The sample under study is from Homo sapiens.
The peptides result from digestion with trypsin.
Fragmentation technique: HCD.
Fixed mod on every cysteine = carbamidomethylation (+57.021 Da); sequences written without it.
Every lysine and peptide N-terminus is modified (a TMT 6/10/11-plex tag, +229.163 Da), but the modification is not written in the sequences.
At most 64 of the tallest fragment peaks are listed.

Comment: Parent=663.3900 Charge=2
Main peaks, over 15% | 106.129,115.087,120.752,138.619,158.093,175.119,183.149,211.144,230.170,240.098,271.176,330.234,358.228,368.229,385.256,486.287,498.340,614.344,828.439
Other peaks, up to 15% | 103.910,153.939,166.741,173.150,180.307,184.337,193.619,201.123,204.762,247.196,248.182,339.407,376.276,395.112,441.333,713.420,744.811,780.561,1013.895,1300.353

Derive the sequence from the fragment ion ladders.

Converting the precursor at m/z 663.3900 (2+) to neutral mass gives 1324.765 Da.

y series, C-terminal end first, starting from the mass of water plus a proton (19.018):
y1 175.119: +156.101 = R
y3 385.256: +210.137 = a gap that may be L/I + P (this step gives no order)
y4 498.340: +113.084 = L/I
From the last y ion to the whole peptide (MH+): 827.43 = an unresolved gap

With a proton (1.007) as the starting point, the b ladder from the N-terminus reads:
b1 358.228: +357.221 = Q with the terminal +229.16
b2 486.287: +128.059 = Q
b3 614.344: +128.057 = Q
b4 713.420: +99.076 = V
b5 828.439: +115.019 = D

Result: QQQVDL(210.137 Da)R, incomplete where a mass is shown. Any L could be I.

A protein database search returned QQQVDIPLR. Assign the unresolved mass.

Gap 210.137 -> PL (210.137)
The peptide's calculated mass is 1324.767 Da.

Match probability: 0.99
Matched peaks:
y4+ 498.340
y1+ 175.119
cleaved tag 230.170
b5+ 828.439
int(IP-CO) 183.149
y3-NH3+ 368.229
b1+ 358.228
y3+ 385.256
y2-NH3+ 271.176
a1+ 330.234
int(IP) 211.144
b3+ 614.344
b2+ 486.287
y1-NH3+ 158.093
b4+ 713.420